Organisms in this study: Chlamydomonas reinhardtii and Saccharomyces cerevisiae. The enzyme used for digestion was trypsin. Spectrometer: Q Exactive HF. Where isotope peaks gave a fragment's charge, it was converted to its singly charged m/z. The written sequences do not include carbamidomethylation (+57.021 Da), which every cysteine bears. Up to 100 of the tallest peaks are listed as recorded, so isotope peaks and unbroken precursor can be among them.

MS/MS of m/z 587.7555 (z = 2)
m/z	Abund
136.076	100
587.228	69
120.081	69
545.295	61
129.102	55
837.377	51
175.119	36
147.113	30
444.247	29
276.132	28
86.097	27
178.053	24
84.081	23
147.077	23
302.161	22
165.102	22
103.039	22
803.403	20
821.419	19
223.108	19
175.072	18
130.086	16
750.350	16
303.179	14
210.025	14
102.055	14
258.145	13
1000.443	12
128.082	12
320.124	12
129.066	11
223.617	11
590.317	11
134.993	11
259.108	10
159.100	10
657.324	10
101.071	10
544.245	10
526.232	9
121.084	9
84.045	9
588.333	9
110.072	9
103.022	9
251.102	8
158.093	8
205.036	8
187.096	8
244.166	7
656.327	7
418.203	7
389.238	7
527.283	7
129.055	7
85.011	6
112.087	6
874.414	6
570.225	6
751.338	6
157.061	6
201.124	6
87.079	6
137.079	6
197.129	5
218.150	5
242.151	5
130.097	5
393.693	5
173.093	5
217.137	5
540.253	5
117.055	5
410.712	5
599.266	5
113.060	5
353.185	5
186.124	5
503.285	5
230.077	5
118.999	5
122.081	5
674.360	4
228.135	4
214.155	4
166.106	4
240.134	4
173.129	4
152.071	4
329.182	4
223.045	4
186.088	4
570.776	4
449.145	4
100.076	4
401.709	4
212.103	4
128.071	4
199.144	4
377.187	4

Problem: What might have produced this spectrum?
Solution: SSYSCSNLEK
How sure: 99%
Next best: n/a

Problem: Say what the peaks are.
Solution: 147.113 y(1), 389.238 y(3), 503.285 y(4), 590.317 y(5), 750.350 y(6), 837.377 y(7), 1000.443 y(8), 544.245 y(9)²⁺, 175.072 b(2), 129.102 y(1)-H2O, 130.086 y(1)-NH3, 258.145 y(2)-H2O, 157.061 b(2)-H2O, 320.124 b(3)-H2O, 147.077 a(2), 449.145 int SCSN, 84.045 immonium E-H2O, 84.081 immonium K-NH3, 86.097 immonium L/I, 102.055 immonium E, 136.076 immonium Y, 137.079 immonium Y M+1